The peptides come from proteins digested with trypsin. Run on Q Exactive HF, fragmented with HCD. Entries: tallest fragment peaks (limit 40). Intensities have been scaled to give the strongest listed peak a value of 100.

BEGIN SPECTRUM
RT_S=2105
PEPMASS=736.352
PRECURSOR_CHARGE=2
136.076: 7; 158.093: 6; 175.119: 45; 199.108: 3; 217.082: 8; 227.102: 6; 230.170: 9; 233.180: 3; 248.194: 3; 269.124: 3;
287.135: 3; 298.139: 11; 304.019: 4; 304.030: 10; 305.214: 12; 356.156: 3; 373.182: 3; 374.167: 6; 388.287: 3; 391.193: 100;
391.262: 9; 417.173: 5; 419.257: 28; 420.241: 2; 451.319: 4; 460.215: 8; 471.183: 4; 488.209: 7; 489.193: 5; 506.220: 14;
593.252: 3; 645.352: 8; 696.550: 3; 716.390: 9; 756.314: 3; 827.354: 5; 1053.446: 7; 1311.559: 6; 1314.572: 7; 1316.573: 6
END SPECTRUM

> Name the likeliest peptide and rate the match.
[+304.2071]-NPEAYSN[+0.9840]SER
Match probability: 0.99

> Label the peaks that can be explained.
Imm-Y = 136.076; y1-NH3 = 158.093; y1 = 175.119; internal PE-CO = 199.108; internal SE = 217.082; internal PE = 227.102; y2-NH3 = 287.135; internal PEA = 298.139; cleaved tag = 305.214; y3-H2O = 373.182; y3-NH3 = 374.167; y3 = 391.193; a1 = 391.262; b1 = 419.257; y4-H2O = 488.209; y4-NH3 = 489.193; y4 = 506.220; y5 = 593.252; b3 = 645.352; b4 = 716.390; y6 = 756.314; y7 = 827.354; y9 = 1053.446